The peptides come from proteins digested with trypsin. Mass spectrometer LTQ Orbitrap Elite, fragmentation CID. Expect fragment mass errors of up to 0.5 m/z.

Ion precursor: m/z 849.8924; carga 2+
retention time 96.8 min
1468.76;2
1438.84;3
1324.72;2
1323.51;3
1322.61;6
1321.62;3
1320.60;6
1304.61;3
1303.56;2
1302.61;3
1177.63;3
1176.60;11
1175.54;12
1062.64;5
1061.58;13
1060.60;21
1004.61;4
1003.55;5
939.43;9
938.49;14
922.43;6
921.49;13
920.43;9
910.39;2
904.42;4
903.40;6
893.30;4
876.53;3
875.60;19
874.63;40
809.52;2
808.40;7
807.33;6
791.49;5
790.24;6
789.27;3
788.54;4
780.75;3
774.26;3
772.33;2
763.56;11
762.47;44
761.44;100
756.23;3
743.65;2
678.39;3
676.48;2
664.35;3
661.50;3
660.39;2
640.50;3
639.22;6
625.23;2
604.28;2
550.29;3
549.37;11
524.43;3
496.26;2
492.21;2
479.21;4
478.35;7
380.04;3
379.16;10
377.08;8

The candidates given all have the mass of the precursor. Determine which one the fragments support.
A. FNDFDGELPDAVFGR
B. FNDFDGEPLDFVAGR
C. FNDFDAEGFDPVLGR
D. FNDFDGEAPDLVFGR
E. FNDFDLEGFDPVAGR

Answer: A
Matched b and y ion counts: 16 for A, 12 for B, 7 for C, 12 for D and 9 for E.

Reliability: 0.99
What each peak is:
761.44	y7+
762.47	y7+ iso1
874.63	y8+
1060.60	y10+
875.60	y8+ iso1
938.49	b8+
921.49	b8-NH3+
1061.58	y10+ iso1
1175.54	y11+
549.37	y5+
1176.60	y11+ iso1
379.16	y3+
939.43	b8+ iso1
920.43	b8-H2O+
377.08	b3+
478.35	y4+
808.40	b7-NH3+
639.22	b5+
807.33	b7-H2O+
1320.60	b12+
922.43	b8-NH3+ iso1
1322.61	y12+
1003.55	y9+
1004.61	y9+ iso1
678.39	b6-H2O+
550.29	y5+ iso1
664.35	y6+
524.43	b4+
1323.51	y12+ iso1
1304.61	y12-H2O+
1321.62	b12+ iso1
1302.61	b12-H2O+
380.04	y3+ iso1
809.52	b7-NH3+ iso1
910.39	a8+
496.26	a4+